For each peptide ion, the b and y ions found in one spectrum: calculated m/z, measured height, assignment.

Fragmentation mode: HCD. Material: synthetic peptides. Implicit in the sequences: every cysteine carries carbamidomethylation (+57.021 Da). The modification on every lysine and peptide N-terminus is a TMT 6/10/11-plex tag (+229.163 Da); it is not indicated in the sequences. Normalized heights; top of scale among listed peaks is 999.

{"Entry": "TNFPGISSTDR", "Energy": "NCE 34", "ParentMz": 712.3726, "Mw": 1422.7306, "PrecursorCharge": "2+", "mz": [175.12,290.15,331.22,391.19,445.26,478.23,565.26,592.33,678.34,689.38,735.36,746.40,832.42,859.49,946.52,979.48,1033.55,1093.53,1134.60,1249.63], "intensity": [999,40,250,20,390,40,60,539,20,20,50,220,410,160,80,80,30,130,20,180], "assignment": ["y1+","y2+","b1+","y3+","b2+","y4+","y5+","b3+","y6+","b4+","y7+","b5+","y8+","b6+","b7+","y9+","b8+","y10+","b9+","b10+"]}

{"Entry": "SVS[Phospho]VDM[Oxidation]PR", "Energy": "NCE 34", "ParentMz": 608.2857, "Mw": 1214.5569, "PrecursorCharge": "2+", "mz": [175.12,272.17,317.20,416.27,419.21,633.30,797.36,944.40], "intensity": [769,709,350,340,999,190,330,100], "assignment": ["y1+","y2+","b1+","b2+","y3+","y5+","b5+","b6+"]}

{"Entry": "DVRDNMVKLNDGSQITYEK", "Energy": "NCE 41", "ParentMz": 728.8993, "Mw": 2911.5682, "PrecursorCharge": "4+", "mz": [300.69,334.69,345.20,358.20,376.28,415.22,444.27,472.94,480.74,505.32,510.63,530.28,548.65,549.31,586.99,600.37,606.00,635.01,668.38,677.69,708.91,715.39,765.45,769.43,803.43,822.47,829.44,879.98,882.51,908.49,952.01,1016.04,1059.55,1154.63], "intensity": [50,10,529,140,999,70,60,30,40,759,20,20,80,20,599,50,90,120,879,230,100,130,40,639,20,40,30,170,130,50,60,80,50,30], "assignment": ["b3++","y3++","b1+","b4++","y1+","b5++","b2+","b8+++","b6++","y2+","b9+++","b7++","b10+++","y7++","b11+++","b3+","b12+++","b13+++","y3+","b14+++","b8++","b4+","b9++","y4+","b17+++","b10++","b5+","b11++","y5+","b12++","b13++","b14++","b7+","y8+"]}

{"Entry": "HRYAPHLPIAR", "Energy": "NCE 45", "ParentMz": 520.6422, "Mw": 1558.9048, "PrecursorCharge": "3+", "mz": [175.12,184.12,228.65,246.16,262.17,343.70,359.24,367.23,379.22,427.75,456.29,496.27,523.33,552.82,569.38,597.35,706.44,757.43,803.49,854.48,874.53,991.54,1037.59], "intensity": [999,20,30,100,160,40,80,120,130,230,699,529,60,50,190,40,90,70,160,90,70,40,80], "assignment": ["y1+","b1++","y4++","y2+","b2++","b3++","y3+","b1+","b4++","b5++","y4+","b6++","b2+","b7++","y5+","y10++","y6+","b4+","y7+","b5+","y8+","b6+","y9+"]}

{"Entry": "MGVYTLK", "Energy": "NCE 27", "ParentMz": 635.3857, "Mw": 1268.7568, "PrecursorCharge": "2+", "mz": [361.21,376.28,418.23,517.30,590.41,680.36,753.47,781.41,852.54,894.50,909.56], "intensity": [999,749,310,949,549,470,949,270,120,240,629], "assignment": ["b1+","y1+","b2+","b3+","y3+","b4+","y4+","b5+","y5+","b6+","y6+"]}